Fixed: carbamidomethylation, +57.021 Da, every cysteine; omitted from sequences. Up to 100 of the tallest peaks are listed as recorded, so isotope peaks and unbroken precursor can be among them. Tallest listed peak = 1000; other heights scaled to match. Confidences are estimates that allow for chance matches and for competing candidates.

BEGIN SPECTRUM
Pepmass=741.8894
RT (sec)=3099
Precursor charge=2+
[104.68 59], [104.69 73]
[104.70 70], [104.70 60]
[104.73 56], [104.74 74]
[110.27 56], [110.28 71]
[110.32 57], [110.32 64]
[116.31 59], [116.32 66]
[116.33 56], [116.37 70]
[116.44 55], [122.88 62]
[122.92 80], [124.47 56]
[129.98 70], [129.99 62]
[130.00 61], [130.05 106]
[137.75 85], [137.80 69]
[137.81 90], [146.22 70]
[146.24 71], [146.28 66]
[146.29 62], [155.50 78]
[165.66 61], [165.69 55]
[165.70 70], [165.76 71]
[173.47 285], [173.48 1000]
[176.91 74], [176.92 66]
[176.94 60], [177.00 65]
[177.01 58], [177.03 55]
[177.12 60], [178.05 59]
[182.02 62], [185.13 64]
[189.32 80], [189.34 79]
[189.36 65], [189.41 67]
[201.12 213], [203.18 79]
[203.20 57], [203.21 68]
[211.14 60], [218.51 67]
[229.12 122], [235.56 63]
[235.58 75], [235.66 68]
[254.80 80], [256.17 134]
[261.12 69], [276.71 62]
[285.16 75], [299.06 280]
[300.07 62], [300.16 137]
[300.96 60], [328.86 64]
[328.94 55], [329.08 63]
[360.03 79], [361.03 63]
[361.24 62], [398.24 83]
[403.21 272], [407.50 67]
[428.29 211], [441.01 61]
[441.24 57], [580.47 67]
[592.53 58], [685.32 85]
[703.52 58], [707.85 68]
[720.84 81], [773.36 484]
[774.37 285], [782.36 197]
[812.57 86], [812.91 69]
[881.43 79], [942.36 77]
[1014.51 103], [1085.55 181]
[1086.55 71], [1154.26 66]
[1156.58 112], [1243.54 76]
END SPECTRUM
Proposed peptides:
#1 LAAAAAQLPTGDPMR, probability 99%
PTMs: none
Monoisotopic mass: 1481.7660 Da
Precursor mass error: -1.2 ppm
Intensity explained: 18%
Source protein: Aldehyde dehydrogenase (NADP) family protein (DVU_3294, Q725Y0)
Location: 288-302
Species: Nitratidesulfovibrio vulgaris
Measured neutral mass: 1481.764 Da
Order not fixed by the main ion series: L1-A2, Q7-L8, P9-D12, P13-R15
Peak labels: y(3) = 403.21 | y(7) = 773.36 | y(9) = 1014.51 | y(10) = 1085.55 | y(11) = 1156.58 | b(2) = 185.13 | b(3) = 256.17 | b(5) = 398.24 | y(7)+i = 774.37 | y(10)+i = 1086.55

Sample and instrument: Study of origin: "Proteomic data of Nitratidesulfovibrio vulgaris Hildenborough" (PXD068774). The sample comes from Nitratidesulfovibrio vulgaris str. Hildenborough. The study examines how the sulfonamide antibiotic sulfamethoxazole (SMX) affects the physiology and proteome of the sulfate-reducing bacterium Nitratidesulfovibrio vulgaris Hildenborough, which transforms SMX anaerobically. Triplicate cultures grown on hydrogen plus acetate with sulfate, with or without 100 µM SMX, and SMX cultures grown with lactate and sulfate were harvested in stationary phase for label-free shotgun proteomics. The sample: strain: Hildenborough DSM 644; material: whole cell pellet; treatment: no sulfamethoxazole; dose: 0 µM; medium: hydrogen, acetate, sulfate; time: day 31, late stationary phase; extract: tryptic digest of crude extract. Proteolysis: trypsin. The instrument was Orbitrap Fusion, and the fragmentation method was HCD.